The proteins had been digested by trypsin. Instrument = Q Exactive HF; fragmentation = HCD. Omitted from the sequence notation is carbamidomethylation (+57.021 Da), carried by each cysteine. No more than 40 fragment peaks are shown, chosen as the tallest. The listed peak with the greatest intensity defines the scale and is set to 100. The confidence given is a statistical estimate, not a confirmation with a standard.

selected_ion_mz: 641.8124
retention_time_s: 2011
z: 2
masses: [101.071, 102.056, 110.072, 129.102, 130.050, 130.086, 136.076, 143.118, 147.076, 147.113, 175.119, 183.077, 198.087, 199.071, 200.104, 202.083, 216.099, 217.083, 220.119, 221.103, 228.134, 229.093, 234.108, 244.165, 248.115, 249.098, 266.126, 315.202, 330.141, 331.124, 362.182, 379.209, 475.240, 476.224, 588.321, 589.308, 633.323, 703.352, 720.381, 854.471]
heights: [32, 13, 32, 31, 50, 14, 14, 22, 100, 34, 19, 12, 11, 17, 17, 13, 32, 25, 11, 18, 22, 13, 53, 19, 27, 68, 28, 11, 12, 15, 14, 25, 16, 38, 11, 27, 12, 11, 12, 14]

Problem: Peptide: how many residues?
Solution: It has 11 residues.

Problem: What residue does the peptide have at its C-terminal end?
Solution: Q = glutamine.

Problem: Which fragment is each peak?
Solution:
- 147.076: y1 +Q
- 234.108: y2 +S
- 266.126: b2 +QH
- 379.209: b3 +L
- 720.381: b6 +NLN
- 130.050: y1-NH3
- 216.099: y2-H2O
- 217.083: y2-NH3
- 330.141: y3-H2O
- 331.124: y3-NH3
- 248.115: b2-H2O
- 249.098: b2-NH3
- 362.182: b3-NH3
- 475.240: b4-H2O
- 476.224: b4-NH3
- 588.321: b5-H2O
- 589.308: b5-NH3
- 703.352: b6-NH3
- 101.071: a1
- 202.083: internal NS
- 228.134: internal LN
- 229.093: internal NN
- 110.072: imm. H

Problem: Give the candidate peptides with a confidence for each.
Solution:
* QHLNLNTNNSQ: confident

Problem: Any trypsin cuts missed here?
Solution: No site was missed.